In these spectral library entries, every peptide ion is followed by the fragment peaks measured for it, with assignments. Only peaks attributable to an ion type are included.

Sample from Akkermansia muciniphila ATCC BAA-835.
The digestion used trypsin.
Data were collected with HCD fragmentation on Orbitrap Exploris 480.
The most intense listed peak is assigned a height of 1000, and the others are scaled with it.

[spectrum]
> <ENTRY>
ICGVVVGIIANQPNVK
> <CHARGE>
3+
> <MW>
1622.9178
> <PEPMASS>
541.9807
#peak_mz	Rel. Int.	ion
101.071	63	imm. Q
129.102	305	y1-H2O
147.113	81	y1
157.133	138	int(IA-CO)
185.128	104	int(IA)
189.105	136	a2
212.102	122	int(PN)
217.103	96	b2
256.166	133	int(GVV)
260.107	144	int(CGV)
274.123	103	b3
311.171	144	int(PNV)
345.196	124	a4
359.174	287	int(CGVV)
373.190	169	b4
444.262	64	a5
457.277	1000	y4
472.257	172	b5
568.308	206	y5-NH3
571.327	67	b6
585.331	93	y5
600.354	160	a7
628.348	508	b7
682.352	103	y6-NH3
699.378	656	y6
713.436	74	a8
741.435	256	b8
753.386	153	y7-NH3
770.415	996	y7
866.472	61	y8-NH3
883.500	473	y8
1053.600	184	y10
Estimated probability: 99%